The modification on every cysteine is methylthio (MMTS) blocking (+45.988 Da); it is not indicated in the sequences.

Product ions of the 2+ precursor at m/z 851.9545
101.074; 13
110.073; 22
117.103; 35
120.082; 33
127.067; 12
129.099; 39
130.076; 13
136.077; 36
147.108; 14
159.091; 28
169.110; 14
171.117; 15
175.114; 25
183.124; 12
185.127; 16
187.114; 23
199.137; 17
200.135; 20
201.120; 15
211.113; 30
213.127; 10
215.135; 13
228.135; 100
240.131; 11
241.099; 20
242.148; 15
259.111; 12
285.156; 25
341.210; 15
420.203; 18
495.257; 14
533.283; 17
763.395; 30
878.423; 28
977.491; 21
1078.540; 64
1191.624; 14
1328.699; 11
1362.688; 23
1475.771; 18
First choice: VQLGNITVDMVLGGMR [0.99]
Calculated mass: 1701.8906 Da
Error: +2.3 ppm
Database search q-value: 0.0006
Protein: Citrate synthase (KY290_002015, A0ABQ7WR07)
Taxon: Solanum tuberosum
Measured neutral mass: 1701.894 Da
Peak assignments:
* 228.135 = b_2
* 285.156 = internal LGN
* 420.203 = y_4
* 495.257 = b_5-NH3
* 533.283 = y_5
* 763.395 = y_7
* 878.423 = y_8
* 977.491 = y_9
* 1078.540 = y_10
* 1191.624 = y_11
* 1362.688 = y_13
* 1475.771 = y_14

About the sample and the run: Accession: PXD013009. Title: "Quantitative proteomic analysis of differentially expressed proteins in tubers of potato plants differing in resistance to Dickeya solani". In terms of species, the sample is from Solanum tuberosum. Conditions of this sample: material: tuber tissue. The peptides come from proteins digested with trypsin. The data come from Q Exactive.